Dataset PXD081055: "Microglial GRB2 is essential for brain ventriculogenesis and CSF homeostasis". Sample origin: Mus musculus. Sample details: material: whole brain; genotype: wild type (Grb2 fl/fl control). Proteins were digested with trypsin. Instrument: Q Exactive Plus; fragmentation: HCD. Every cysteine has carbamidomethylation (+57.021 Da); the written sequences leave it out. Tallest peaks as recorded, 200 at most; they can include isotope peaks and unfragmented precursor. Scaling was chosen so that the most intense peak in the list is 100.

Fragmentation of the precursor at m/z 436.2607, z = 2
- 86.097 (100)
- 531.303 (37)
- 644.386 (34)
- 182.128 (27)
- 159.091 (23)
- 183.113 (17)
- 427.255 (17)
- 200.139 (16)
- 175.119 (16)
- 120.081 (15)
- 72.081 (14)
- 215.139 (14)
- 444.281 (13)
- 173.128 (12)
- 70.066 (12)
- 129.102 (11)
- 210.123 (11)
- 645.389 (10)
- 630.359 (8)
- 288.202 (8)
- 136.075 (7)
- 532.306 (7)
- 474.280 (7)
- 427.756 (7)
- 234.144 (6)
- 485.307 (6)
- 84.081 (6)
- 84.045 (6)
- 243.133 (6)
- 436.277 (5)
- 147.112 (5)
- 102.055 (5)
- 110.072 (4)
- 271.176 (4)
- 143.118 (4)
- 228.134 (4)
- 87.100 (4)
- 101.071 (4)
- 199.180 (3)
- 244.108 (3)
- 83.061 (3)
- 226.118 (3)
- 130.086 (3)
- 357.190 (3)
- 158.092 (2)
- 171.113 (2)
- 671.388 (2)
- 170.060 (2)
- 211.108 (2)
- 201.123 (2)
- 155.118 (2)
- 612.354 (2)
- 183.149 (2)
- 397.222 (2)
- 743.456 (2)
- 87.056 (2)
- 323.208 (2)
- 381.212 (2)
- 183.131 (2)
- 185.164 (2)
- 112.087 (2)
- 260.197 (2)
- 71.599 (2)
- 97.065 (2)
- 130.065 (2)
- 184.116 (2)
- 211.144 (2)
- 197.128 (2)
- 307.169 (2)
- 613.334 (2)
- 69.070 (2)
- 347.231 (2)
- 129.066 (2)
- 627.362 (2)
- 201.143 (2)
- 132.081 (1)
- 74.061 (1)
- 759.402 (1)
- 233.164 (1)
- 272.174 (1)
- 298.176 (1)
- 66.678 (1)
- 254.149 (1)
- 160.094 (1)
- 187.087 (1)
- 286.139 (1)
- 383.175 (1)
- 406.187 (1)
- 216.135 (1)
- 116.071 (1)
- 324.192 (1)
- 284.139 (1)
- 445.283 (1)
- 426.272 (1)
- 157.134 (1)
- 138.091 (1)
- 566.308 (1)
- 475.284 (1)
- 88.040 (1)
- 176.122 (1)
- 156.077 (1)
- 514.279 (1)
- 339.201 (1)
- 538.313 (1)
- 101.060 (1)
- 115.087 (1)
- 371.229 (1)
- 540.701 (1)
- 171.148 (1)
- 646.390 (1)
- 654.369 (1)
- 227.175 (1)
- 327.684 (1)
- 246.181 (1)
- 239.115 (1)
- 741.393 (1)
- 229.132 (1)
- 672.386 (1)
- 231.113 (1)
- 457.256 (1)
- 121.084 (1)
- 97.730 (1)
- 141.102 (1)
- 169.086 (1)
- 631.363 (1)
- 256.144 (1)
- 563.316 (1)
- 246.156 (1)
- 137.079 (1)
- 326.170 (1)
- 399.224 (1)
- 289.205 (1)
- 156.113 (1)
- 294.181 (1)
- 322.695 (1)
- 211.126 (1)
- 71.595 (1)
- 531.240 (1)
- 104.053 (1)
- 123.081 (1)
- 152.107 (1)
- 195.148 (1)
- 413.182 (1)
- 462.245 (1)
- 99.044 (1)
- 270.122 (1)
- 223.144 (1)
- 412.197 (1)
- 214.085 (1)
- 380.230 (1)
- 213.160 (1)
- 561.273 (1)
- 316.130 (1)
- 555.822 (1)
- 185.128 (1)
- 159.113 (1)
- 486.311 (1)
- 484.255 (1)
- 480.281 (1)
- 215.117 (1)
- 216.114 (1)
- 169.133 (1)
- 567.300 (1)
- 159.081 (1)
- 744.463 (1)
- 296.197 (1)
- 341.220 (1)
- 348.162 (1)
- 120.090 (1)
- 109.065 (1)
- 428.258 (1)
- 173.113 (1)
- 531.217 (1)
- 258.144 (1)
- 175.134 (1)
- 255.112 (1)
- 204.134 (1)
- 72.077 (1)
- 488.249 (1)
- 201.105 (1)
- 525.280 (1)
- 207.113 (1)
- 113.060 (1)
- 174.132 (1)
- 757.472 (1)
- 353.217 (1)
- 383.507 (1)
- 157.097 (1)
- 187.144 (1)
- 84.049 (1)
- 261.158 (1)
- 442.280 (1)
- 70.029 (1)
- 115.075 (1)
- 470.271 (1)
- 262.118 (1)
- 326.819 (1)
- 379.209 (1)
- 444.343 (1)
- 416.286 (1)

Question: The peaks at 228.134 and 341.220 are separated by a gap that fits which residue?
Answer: The gap amounts to 113.086; the matching residue is leucine or isoleucine (L/I) at residue mass 113.084.

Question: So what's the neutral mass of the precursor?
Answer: The m/z less the proton mass (1.00728), all multiplied by 2, is 870.507 Da.

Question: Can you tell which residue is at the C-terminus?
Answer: Arginine, i.e. R.

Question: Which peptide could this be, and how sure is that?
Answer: QVLGWIR (confidence 0.99)

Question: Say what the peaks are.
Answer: imm(V) = 72.08; imm(Q-NH3) = 84.05; imm(L/I) = 86.10; imm(L/I) iso1 = 87.10; a1 = 101.07; imm(R-NH3) = 112.09; int LG-CO = 143.12; y1-NH3 = 158.09; imm(W) = 159.09; imm(W) iso1 = 160.09; int LG = 171.11; y1 = 175.12; y1 iso1 = 176.12; int VL-CO = 185.16; a2 = 200.14; a2 iso1 = 201.14; b2-H2O = 210.12; b2-NH3 = 211.11; b2-H2O iso1 = 211.13; int VL = 213.16; int GW-CO = 216.11; b2 = 228.13; int GW = 244.11; y2-NH3 = 271.18; y2 = 288.20; y2 iso1 = 289.21; y5²⁺ = 322.70; b3-H2O = 323.21; b3-NH3 = 324.19; b3 = 341.22; int LGW = 357.19; b4-H2O = 380.23; b4-NH3 = 381.21; parent-H2O²⁺ = 427.26; parent-H2O²⁺ iso1 = 427.76; parent-H2O²⁺ iso2 = 428.26; y3-NH3 = 457.26; y3 = 474.28; y3 iso1 = 475.28; y4-NH3 = 514.28; y4 = 531.30; y4 iso1 = 532.31; b5-H2O = 566.31; y5-NH3 = 627.36; y5 = 644.39; y5 iso1 = 645.39; y5 iso2 = 646.39; y6 = 743.46; y6 iso1 = 744.46

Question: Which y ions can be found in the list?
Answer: y1, y2, y3, y4, y5 and y6.

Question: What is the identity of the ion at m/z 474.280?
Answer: m/z 474.280, ion y3, the last 3 residues (WIR), charge 1+.